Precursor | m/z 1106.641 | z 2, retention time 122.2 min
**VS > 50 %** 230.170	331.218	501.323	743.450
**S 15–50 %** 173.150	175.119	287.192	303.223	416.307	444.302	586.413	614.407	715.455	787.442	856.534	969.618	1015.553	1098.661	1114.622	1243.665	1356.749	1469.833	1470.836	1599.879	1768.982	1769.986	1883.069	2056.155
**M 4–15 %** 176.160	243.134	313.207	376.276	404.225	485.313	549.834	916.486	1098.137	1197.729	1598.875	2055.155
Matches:
1) [+229.1629]-TIGLEIIEVVEQAAIASAR 0.99
PTMs: a TMT 6/10/11-plex tag on the N-terminus; Calculated mass: 2211.2677 Da; Matched intensity: 87%; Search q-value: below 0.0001
Peak annotations:
- b1, 331.22
- intact tag, 230.17
- b5, 743.45
- b3, 501.32
- b6, 856.53
- b2, 444.30
- y1, 175.12
- b4, 614.41
- a1, 303.22
- y17+i, 1769.99
- b8, 1098.66
- y13, 1356.75
- y8, 787.44
- y12, 1243.67
- y14+i, 1470.84
- a2, 416.31
- a4, 586.41
- y14, 1469.83
- y11, 1114.62
- y15+i, 1599.88
- y17, 1768.98
- b7, 969.62
- y10, 1015.55
- a5, 715.46
- y15, 1598.88
- b9, 1197.73
- y4, 404.23
- y9, 916.49
- LE internal, 243.13
- p-17(2+), 1098.14

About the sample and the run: Species of origin: Synechococcus elongatus PCC 7942 = FACHB-805. Proteomic analysis of a Synechococcus elongatus PCC 7942 strain engineered for inducible sucrose secretion, to see how sucrose export changes the proteome. Samples were TMT-labelled and pooled, so the single run holds several conditions mixed together. Proteolytic enzyme: trypsin. Acquisition instrument: Q Exactive HF.